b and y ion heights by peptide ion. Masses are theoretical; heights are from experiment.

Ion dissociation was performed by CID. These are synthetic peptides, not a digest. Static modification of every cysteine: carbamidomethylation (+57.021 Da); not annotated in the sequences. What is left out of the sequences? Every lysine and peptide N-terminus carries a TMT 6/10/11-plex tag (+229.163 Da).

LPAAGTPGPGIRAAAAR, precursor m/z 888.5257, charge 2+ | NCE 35
    1601.93 [33] = b16
    1530.90 [2] = b15
    1459.86 [2] = b14
    1433.80 [39] = y16
    1388.82 [3] = b13
    1336.74 [2] = y15
    1317.78 [8] = b12
    1265.71 [3] = y14
    1194.67 [11] = y13
    1161.68 [3] = b11
    1137.65 [3] = y12
    1048.60 [5] = b10
    1036.60 [28] = y11
    939.55 [3] = y10
    894.52 [3] = b8
    837.50 [11] = b7
    801.47 [43] = b16²⁺
    785.47 [2] = y8
    765.95 [10] = b15²⁺
    740.45 [41] = b6
    730.43 [7] = b14²⁺
    728.45 [5] = y7
    717.40 [100] = y16²⁺
    694.91 [2] = b13²⁺
    668.88 [3] = y15²⁺
    659.40 [11] = b12²⁺
    639.40 [21] = b5
    633.36 [7] = y14²⁺
    615.37 [2] = y6
    597.84 [5] = y13²⁺
    582.38 [16] = b4
    518.80 [5] = y11²⁺
    511.34 [16] = b3
    459.27 [10] = y5
    441.77 [2] = y9²⁺
    440.31 [5] = b2
    388.23 [3] = y4
    343.25 [77] = b1

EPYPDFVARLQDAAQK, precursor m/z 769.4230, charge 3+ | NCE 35
    1660.85 [1] = b12
    1304.68 [1] = b9
    1148.58 [2] = b8
    1077.55 [16] = b7
    1002.58 [6] = y7
    978.48 [5] = b6
    974.53 [55] = y15²⁺
    966.00 [7] = b15²⁺
    926.00 [4] = y14²⁺
    901.97 [3] = b14²⁺
    889.49 [4] = y6
    866.45 [5] = b13²⁺
    844.47 [21] = y13²⁺
    831.41 [100] = b5
    830.93 [72] = b12²⁺
    795.94 [2] = y12²⁺
    761.44 [4] = y5
    738.43 [63] = y11²⁺
    716.38 [4] = b4
    709.39 [2] = b10²⁺
    664.90 [3] = y10²⁺
    652.85 [5] = b9²⁺
    646.41 [64] = y4
    619.33 [9] = b3
    615.36 [3] = y9²⁺
    575.37 [6] = y3
    504.33 [6] = y2
    456.27 [2] = b2
    376.28 [11] = y1
    359.21 [27] = b1

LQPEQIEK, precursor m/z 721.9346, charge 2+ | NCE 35
    1100.61 [16] = y7
    1067.59 [16] = b7
    972.56 [100] = y6
    938.55 [10] = b6
    875.50 [4] = y5
    825.47 [10] = b5
    746.46 [12] = y4
    697.41 [19] = b4
    618.40 [15] = y3
    568.37 [2] = b3
    550.81 [1] = y7²⁺
    505.32 [17] = y2
    471.31 [59] = b2
    438.26 [2] = y5²⁺
    376.28 [19] = y1
    373.73 [2] = y4²⁺
    343.25 [35] = b1